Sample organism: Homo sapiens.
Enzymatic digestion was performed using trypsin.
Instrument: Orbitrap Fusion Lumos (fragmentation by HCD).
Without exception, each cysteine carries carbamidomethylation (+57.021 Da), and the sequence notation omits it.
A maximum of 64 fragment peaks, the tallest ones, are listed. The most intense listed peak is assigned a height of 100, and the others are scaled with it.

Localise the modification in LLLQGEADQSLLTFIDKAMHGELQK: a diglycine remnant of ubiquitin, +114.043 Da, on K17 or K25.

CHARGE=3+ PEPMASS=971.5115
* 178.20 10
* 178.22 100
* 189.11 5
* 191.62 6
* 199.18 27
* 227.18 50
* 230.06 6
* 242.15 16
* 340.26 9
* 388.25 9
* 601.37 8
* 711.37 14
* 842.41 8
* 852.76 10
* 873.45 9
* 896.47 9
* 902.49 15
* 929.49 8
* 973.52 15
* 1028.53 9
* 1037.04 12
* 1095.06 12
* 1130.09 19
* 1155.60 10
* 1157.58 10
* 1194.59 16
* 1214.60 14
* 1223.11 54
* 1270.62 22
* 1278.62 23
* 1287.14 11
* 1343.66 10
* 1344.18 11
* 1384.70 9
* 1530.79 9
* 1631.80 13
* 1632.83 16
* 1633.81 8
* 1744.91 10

The site is K17, and the peptide is written LLLQGEADQSLLTFIDK(+114.04)AMHGELQK. K17, not K25, is consistent with y3 at 388.25, y6 at 711.37 and y7 at 842.41.

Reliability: 99%
Fragment assignments:
199.18	a2
227.18	b2
242.15	int(LQ)
340.26	b3
388.25	y3
711.37	y6
842.41	y7
929.49	y15^2
1028.53	y17-NH3^2
1037.04	y17^2
1130.09	y19^2
1155.60	y9
1194.59	y20^2
1214.60	y21-NH3^2
1223.11	y21^2
1270.62	y10
1278.62	y22-NH3^2
1287.14	y22^2
1343.66	y23^2
1530.79	y12
1631.80	y13
1744.91	y14